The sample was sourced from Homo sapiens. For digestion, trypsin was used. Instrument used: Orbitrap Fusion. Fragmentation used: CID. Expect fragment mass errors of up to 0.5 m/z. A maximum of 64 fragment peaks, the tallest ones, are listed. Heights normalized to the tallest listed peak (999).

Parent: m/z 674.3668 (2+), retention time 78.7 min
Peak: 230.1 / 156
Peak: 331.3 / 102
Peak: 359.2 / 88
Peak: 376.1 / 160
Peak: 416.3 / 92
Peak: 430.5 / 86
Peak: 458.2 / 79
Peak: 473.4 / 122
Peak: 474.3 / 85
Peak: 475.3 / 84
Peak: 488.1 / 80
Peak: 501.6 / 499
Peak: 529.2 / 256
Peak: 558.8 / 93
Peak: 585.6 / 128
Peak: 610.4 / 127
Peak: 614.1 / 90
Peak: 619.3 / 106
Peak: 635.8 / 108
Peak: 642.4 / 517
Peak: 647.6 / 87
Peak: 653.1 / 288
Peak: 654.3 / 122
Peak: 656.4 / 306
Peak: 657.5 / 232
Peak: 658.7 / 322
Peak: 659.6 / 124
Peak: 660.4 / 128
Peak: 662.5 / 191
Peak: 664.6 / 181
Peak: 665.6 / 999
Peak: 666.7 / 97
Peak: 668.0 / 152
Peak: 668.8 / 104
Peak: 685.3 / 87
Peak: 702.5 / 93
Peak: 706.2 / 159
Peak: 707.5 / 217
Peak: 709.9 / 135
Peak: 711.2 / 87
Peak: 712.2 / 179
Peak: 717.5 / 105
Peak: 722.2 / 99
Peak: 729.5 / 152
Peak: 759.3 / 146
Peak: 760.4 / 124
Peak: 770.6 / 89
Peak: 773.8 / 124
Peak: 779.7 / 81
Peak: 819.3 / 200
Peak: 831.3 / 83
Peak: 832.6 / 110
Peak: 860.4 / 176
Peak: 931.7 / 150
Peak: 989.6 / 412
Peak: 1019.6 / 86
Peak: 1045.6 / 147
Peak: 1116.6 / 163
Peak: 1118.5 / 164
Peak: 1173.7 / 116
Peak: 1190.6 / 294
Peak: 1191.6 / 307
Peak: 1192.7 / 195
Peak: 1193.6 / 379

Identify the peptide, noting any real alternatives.
(+229.16)-EGLLSMANAGR
Match confidence: secure

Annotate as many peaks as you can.
b1 = 359.2 | b2 = 416.3 | y5 = 488.1 | b3 = 529.2 | y6 = 619.3 | b4 = 642.4 | p-H2O(2+) = 665.6 | y7 = 706.2 | b5 = 729.5 | y8 = 819.3 | b6 = 860.4 | y10 = 989.6 | b8 = 1045.6 | b9 = 1116.6 | b10 = 1173.7

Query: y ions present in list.
y5, y6, y7, y8 and y10.

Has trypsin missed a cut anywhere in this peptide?
No, none.

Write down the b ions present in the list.
b1, b2, b3, b4, b5, b6, b8, b9 and b10.

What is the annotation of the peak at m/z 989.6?
At m/z 989.6: y10, corresponding to the last 10 residues (GLLSMANAGR), charge 1+.